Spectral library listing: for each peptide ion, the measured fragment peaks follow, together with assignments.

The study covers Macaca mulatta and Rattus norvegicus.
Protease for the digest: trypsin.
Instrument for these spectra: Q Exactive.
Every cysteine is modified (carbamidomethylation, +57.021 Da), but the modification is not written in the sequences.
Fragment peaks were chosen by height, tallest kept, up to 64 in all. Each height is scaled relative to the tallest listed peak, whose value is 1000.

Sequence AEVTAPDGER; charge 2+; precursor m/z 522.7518
84.045 (147) immonium E-H2O
84.081 (295)
86.097 (104)
97.493 (184)
102.055 (116) immonium E
129.102 (654)
130.087 (100)
147.112 (194)
155.081 (103)
167.055 (98)
173.092 (514) a2
175.118 (188) y1
201.086 (1000) b2
201.122 (94) internal VT
294.025 (139)
301.060 (148)
361.182 (362) y3
458.269 (787)
573.261 (774) y5
644.297 (430) y6
745.344 (717) y7
844.411 (503) y8
Certainty: high, 99%

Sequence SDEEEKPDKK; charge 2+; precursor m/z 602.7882
84.045 (173) immonium E-H2O
84.081 (800) immonium K-NH3
86.096 (52)
102.055 (153) immonium E
104.053 (48)
112.050 (105)
112.087 (63)
127.086 (133)
128.070 (48)
129.066 (98)
129.102 (1000) y1-H2O
130.086 (254) y1-NH3
136.061 (205)
147.112 (449) y1
152.056 (138)
153.101 (303)
155.081 (118)
157.060 (61)
175.070 (107) a2
175.118 (196)
181.096 (218)
187.070 (99)
203.065 (258) b2
213.086 (49)
216.133 (111)
226.153 (132)
234.143 (95)
240.132 (120)
257.196 (62) y2-H2O
259.091 (142)
272.170 (109)
275.206 (421) y2
278.148 (220)
290.144 (58)
332.107 (117) b3
341.181 (104) internal KPD
358.116 (56)
373.208 (56) y3-NH3
374.210 (63)
406.242 (110)
461.151 (125) b4
487.287 (236) y4
492.751 (128) y8-H2O^2
501.754 (51) y8^2
504.255 (629)
509.181 (57)
517.190 (105)
517.688 (200)
526.195 (128)
526.692 (167)
527.196 (211)
557.671 (53)
590.195 (54) b5
593.773 (49) precursor-H2O^2
594.276 (59) precursor-NH3^2
615.375 (147) y5
634.272 (53)
705.314 (59)
744.422 (87) y6
762.330 (217)
873.459 (119) y7
891.375 (62)
930.362 (306) b8
1002.499 (56) y8
Certainty: high, 99%